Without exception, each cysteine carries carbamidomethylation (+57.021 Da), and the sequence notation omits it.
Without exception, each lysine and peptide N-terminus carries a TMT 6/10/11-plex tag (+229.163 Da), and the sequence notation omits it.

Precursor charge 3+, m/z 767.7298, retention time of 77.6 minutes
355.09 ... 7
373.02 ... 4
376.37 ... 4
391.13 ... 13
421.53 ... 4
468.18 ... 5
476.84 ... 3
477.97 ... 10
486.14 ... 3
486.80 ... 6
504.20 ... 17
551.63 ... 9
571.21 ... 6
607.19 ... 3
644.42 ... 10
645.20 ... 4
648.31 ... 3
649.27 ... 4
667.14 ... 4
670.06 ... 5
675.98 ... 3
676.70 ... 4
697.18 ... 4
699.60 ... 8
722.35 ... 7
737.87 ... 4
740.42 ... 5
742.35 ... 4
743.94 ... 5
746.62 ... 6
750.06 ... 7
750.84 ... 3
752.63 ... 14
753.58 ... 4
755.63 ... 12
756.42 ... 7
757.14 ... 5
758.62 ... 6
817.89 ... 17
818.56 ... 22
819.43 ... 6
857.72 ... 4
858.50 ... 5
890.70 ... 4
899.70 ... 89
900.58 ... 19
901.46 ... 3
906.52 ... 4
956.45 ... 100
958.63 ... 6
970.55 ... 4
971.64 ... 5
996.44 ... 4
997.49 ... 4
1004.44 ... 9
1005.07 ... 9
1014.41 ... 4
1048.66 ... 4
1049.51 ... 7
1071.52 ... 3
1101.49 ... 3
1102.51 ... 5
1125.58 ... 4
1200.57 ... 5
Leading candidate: TYYSLITSFSELYLPSST
Confidence: 0.90
Modified residues: only the fixed ones; Chemical formula: C105[13C]4H162N19[15N]O34; Calculated mass: 2300.1667 Da; Cleavages seen: 7 of 17; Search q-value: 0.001; Protein: Enolase-phosphatase E1 (ENOPH1, Q9UHY7); Residues: 244-261; Organism: Homo sapiens
Ions assigned: b14++ 956.45, b13++ 899.70, b12++ 817.89, y5 504.20, b11-H2O++ 752.63, y4 391.13, b9-H2O++ 644.42, b15++ 1004.44, b6 970.55, y9 996.44, b7 1071.52

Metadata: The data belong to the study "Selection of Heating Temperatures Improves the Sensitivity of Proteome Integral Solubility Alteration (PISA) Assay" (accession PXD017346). Taxon: Homo sapiens. The sample: material: cell line lysate. The protease used was trypsin. Setup: Orbitrap Fusion, CID. Fragment m/z values are accurate only to about 0.5.